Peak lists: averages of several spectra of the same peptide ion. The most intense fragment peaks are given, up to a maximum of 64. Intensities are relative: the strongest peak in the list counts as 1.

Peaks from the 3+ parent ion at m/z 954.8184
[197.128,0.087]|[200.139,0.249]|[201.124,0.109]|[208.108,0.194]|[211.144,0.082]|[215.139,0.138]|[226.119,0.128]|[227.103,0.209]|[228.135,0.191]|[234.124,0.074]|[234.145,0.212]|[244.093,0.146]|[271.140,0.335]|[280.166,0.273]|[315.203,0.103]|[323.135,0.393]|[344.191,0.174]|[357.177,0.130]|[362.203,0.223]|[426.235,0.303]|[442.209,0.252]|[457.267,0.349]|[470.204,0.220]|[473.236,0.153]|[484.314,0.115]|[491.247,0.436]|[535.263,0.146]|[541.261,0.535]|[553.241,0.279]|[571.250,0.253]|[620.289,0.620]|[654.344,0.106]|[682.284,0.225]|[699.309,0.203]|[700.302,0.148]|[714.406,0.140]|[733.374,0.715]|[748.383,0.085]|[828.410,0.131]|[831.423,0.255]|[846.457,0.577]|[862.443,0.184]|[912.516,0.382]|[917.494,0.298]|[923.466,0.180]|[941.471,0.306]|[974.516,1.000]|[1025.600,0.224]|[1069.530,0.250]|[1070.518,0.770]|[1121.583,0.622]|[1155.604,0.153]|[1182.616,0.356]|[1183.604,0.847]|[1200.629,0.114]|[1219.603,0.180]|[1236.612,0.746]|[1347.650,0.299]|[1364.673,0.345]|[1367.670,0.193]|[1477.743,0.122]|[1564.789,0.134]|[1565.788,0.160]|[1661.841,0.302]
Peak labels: y2 at 234.145, y3 at 362.203, y4 at 491.247, y5 at 620.289, y6 at 733.374, y7 at 846.457, y8 at 917.494, y9 at 974.516, y10 at 1121.583, y11 at 1236.612, y12 at 1364.673, y13 at 1477.743, y14 at 1564.789, y15 at 1661.841, y15^2+ at 831.423, b2 at 226.119, y3-H2O at 344.191, y4-H2O at 473.236, y12-NH3 at 1347.650, b2-H2O at 208.108, b3-H2O at 323.135, b4-H2O at 470.204, b5-H2O at 571.250, b8-H2O at 941.471, b9-H2O at 1070.518, b10-H2O at 1183.604, SL internal at 201.124, LP internal at 211.144, QD internal at 244.093, LQD internal at 357.177, PSLQ internal at 426.235, KLEL internal at 484.314, PSLQD internal at 541.261, y14 isotope at 1565.788
Peptide candidates:
#1 QPN[Deamidated]FTEKLELPSLQDFGALLEEQSK (confidence 99%)
Bonds covered: 15 of 24
From protein: Pyruvate dehydrogenase E1 component (aceE, P0AFG8)

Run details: The sample originates from Escherichia coli. Fragmentation mode: HCD.